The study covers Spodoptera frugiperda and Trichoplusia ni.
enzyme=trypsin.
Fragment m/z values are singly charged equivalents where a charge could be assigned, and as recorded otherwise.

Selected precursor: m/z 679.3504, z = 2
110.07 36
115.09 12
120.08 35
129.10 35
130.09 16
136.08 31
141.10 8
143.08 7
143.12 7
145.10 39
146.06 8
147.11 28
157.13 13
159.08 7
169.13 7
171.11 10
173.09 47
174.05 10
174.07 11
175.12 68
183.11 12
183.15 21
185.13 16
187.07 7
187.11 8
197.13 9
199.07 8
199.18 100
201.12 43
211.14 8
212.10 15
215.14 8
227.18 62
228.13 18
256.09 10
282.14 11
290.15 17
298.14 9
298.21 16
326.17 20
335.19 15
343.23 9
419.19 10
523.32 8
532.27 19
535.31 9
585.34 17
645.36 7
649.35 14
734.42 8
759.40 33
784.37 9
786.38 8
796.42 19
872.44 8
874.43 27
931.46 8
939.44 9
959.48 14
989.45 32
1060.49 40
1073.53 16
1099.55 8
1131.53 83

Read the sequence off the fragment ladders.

Charge 2+ and m/z 679.3504 put the neutral mass of the precursor at 1356.686 Da.

With water plus a proton (19.018) as the starting point, the y ladder from the C-terminus reads:
y1 175.12: +156.10 = R
y2 290.15: +115.03 = D
y3 419.19: +129.04 = E
y4 532.27: +113.08 = L/I
y5 645.36: +113.09 = L/I
y6 759.40: +114.04 = N
y7 874.43: +115.03 = D
y8 989.45: +115.02 = D
y9 1060.49: +71.04 = A
y10 1131.53: +71.04 = A
Subtract the last y ion from the whole peptide (MH+): 226.16 = a gap consistent with L/I + L/I

b ladder from the N-terminus, baseline proton = 1.007:
b2 227.18: +226.17 = a gap consistent with L/I + L/I
b3 298.21: +71.03 = A

Sequence with mass gaps: {226.17}AADDNLLEDR. L = Leu or Ile.

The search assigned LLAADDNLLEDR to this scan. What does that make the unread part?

The gap of 226.17 is LL, calculated 226.168.
Total: 1356.689 Da calculated, 1356.686 Da from the precursor.

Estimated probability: 99%
Fragment matches: internal AA-CO = 115.09 | internal AA = 143.08 | internal LA-CO = 157.13 | internal AD-CO = 159.08 | y1 = 175.12 | internal LA = 185.13 | internal AD = 187.07 | a2 = 199.18 | b2 = 227.18 | internal NL = 228.13 | y2 = 290.15 | b3 = 298.21 | y3 = 419.19 | y4 = 532.27 | y5 = 645.36 | y6 = 759.40 | y7 = 874.43 | y8 = 989.45 | y9 = 1060.49 | y10 = 1131.53